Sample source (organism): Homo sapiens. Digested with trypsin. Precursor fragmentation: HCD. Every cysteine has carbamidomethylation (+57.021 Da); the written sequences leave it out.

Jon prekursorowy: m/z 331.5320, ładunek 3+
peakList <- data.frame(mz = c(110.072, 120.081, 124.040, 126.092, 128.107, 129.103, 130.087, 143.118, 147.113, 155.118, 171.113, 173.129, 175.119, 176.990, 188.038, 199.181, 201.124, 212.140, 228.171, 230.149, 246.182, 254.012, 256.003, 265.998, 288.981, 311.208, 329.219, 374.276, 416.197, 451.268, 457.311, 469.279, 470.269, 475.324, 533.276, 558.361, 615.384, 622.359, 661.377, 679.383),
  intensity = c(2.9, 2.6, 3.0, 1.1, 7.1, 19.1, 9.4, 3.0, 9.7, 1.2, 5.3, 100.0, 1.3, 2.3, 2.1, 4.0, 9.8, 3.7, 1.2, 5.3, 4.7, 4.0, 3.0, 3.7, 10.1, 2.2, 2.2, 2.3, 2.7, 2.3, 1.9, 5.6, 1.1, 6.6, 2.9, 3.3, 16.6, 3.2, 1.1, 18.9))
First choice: SLIGM[+15.9949]TKVK
Certainty: confident, 99%
Modifications: oxidation on M5 | Precursor mass error: +0.6 ppm | Bonds covered: 7 of 8 | Protein: Sorting nexin-1 (SNX1, Q13596) | Location: 215-223 | Protein's organism: Homo sapiens
Fragment ions: 173.129 a2, 129.103 y1-H2O, 679.383 y6, 615.384 y6-CH4SO, 201.124 b2, 147.113 y1, 130.087 y1-NH3, 475.324 y4, 171.113 IG internal, 230.149 TK internal, 246.182 y2, 212.140 TK-H2O internal, 558.361 y5-CH4SO, 622.359 y5, 143.118 IG-CO internal, 374.276 y3, 329.219 TKV internal, 311.208 TKV-H2O internal, 457.311 y4-H2O, 228.171 y2-H2O, 661.377 y6-H2O